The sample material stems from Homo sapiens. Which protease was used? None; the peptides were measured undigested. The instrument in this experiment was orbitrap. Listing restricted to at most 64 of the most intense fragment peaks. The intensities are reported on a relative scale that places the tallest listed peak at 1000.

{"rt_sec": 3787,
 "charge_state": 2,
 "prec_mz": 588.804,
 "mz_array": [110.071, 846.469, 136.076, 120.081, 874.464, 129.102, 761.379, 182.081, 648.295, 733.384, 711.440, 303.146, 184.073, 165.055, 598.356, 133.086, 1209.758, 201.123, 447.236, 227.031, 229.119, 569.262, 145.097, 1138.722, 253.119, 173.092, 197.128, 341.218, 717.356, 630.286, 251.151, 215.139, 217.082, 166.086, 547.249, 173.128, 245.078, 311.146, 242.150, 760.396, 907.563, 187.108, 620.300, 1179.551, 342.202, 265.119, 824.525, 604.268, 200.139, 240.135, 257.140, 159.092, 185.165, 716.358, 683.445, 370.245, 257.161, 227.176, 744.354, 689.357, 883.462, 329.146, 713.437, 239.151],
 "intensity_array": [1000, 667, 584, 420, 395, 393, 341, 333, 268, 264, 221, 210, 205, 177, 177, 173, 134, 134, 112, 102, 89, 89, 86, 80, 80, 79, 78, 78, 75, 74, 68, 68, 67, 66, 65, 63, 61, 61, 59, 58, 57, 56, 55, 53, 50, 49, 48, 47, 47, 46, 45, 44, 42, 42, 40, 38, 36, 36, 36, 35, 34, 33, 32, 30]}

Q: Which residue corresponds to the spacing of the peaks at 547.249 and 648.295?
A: The spacing comes out at 101.046. That corresponds to threonine (T), residue mass 101.048.

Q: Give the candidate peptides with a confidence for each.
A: RMMQTILHF (confidence 0.98)

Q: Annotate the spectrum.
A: 166.086 (y1); 303.146 (y2); 547.249 (b4); 648.295 (b5); 761.379 (b6); 874.464 (b7); 265.119 (b4-H2O^2+); 630.286 (b5-H2O); 744.354 (b6-NH3); 620.300 (a5); 733.384 (a6); 846.469 (a7); 110.071 (imm. H); 120.081 (imm. F)
Another precursor seems to contribute: KQIVEILTAY, charge 2, m/z 589.34; its peaks: 182.081 (y1); 253.119 (y2); 257.161 (b2); 370.245 (b3); 598.356 (b5); 711.440 (b6); 824.525 (b7)